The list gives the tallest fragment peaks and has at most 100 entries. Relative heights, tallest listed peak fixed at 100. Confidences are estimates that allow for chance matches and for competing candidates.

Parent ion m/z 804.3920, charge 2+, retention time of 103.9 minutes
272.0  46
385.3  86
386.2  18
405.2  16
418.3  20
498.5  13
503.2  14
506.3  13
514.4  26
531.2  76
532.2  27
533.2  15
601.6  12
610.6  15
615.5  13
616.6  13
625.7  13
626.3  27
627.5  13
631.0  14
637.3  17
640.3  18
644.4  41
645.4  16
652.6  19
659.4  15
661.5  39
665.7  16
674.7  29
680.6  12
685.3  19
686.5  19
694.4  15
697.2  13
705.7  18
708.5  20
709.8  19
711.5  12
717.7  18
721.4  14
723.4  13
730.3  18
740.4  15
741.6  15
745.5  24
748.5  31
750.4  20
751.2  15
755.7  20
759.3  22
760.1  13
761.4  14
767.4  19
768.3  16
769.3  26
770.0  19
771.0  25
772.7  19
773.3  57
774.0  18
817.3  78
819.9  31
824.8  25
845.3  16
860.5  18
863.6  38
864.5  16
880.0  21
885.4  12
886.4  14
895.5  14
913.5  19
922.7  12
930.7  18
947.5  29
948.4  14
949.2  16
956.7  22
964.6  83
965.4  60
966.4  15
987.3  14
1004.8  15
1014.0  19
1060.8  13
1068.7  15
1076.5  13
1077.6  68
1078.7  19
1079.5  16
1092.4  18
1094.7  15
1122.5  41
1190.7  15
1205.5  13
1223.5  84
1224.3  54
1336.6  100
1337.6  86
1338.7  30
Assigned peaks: 272.0 y2 +PR, 385.3 y3 +L, 514.4 y4 +E, 661.5 y5 +F, 748.5 y6 +S, 863.6 y7 +D, 964.6 y8 +T, 1077.6 y9 +L, 1190.7 y10 +L, 418.3 b3 +(+42.01)-M(+15.99)NN, 531.2 b4 +L, 644.4 b5 +L, 745.5 b6 +T, 860.5 b7 +D, 947.5 b8 +S, 1094.7 b9 +F, 1223.5 b10 +E, 1336.6 b11 +L, 626.3 b5-H2O, 1076.5 b9-H2O, 1205.5 b10-H2O, 386.2 y3 13C, 532.2 b4 13C, 627.5 b5-H2O 13C, 645.4 b5 13C, 864.5 y7 13C, 948.4 b8 13C, 965.4 y8 13C, 1078.7 y9 13C, 1337.6 b11 13C
Candidate: (+42.01)-M(+15.99)NNLLTDSFELPR (secure)
Mods: acetylation on the N-terminus and oxidation on M1
Formula: C69H110N18O24S
Mass error: +2.1 ppm
Bonds covered: 9 of 12
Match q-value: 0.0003
Measured neutral mass: 1606.769 Da

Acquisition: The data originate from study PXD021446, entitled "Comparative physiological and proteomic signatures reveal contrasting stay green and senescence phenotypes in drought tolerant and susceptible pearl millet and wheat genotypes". The study's record names Triticum aestivum and [Pennisetum] glaucum subsp. monodii. Recorded for this sample: extract: total protein, SDS-PAGE pre-fractionated, in-gel tryptic digest. Proteolysis was carried out with trypsin. Spectra were recorded on LTQ Orbitrap Elite using CID fragmentation. MS2 resolution: low (0.5 m/z tolerance).